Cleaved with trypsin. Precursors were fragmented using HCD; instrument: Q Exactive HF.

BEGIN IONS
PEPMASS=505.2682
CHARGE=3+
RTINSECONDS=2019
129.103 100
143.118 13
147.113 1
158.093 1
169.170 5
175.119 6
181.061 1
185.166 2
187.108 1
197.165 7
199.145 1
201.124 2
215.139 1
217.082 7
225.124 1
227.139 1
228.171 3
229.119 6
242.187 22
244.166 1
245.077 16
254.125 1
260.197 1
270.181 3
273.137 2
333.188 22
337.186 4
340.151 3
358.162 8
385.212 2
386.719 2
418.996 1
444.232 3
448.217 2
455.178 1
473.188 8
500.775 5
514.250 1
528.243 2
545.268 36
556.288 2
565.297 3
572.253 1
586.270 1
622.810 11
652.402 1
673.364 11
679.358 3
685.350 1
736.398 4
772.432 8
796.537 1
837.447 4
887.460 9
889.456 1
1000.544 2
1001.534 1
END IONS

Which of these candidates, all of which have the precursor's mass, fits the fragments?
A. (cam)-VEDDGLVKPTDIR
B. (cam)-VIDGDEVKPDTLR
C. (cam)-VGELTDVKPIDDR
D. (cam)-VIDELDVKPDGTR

D
Matched b and y ions per candidate: 3 for A, 6 for B, 2 for C and 19 for D.

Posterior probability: 0.85
Peak labels:
- y(1), 175.119
- y(3), 333.188
- y(4), 448.217
- y(5), 545.268
- y(5) 2+, 273.137
- y(6), 673.364
- y(6) 2+, 337.186
- y(7), 772.432
- y(7) 2+, 386.719
- y(8), 887.460
- y(8) 2+, 444.232
- y(9), 1000.544
- y(9) 2+, 500.775
- y(10) 2+, 565.297
- y(11) 2+, 622.810
- y(12) 2+, 679.358
- b(2), 270.181
- b(3), 385.212
- b(4), 514.250
- y(1)-NH3, 158.093
- y(5)-NH3, 528.243
- y(10)-H2O 2+, 556.288
- a(1), 129.103
- a(2), 242.187
- internal ID-CO, 201.124
- internal DE-CO, 217.082
- internal VK, 228.171
- internal ID, 229.119
- internal DE, 245.077
- internal IDE-H2O, 340.151
- internal IDE, 358.162
- internal DELD, 473.188